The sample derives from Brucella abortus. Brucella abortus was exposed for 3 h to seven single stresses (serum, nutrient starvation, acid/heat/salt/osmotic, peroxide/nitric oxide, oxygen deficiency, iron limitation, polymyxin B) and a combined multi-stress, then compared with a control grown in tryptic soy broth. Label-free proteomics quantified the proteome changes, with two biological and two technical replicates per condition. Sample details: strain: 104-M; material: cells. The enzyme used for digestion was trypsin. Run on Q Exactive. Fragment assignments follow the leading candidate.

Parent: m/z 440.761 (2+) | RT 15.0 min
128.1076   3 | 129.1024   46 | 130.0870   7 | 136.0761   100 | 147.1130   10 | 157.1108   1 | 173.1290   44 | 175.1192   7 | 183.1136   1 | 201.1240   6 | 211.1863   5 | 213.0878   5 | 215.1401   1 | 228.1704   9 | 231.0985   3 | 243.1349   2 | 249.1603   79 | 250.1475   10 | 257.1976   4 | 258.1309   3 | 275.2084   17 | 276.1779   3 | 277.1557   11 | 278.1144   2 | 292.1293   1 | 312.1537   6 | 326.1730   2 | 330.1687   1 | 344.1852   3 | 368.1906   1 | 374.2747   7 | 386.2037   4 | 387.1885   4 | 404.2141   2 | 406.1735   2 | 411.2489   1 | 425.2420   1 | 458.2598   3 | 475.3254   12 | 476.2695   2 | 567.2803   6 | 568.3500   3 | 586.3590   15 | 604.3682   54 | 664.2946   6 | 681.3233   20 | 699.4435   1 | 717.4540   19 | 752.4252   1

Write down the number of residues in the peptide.
7 residues in total.

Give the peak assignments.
{"129.10": "y1-H2O+", "130.09": "y1-NH3+", "136.08": "imm(Y)", "147.11": "y1+", "173.13": "int. TV-CO", "183.11": "int. TV-H2O", "201.12": "int. TV", "213.09": "int. ET-H2O", "215.14": "int. IE-CO", "228.17": "int. VK", "231.10": "int. ET", "243.13": "int. IE", "249.16": "a2+", "257.20": "y2-H2O+", "275.21": "y2+", "277.16": "b2+", "312.15": "int. ETV-H2O", "326.17": "int. IET-H2O", "330.17": "int. ETV", "344.19": "int. IET", "374.27": "y3+", "458.26": "int. ETVK", "475.33": "y4+", "586.36": "y5-H2O+", "604.37": "y5+", "699.44": "y6-H2O+", "717.45": "y6+"}

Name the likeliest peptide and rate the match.
  YIETVKK (0.99)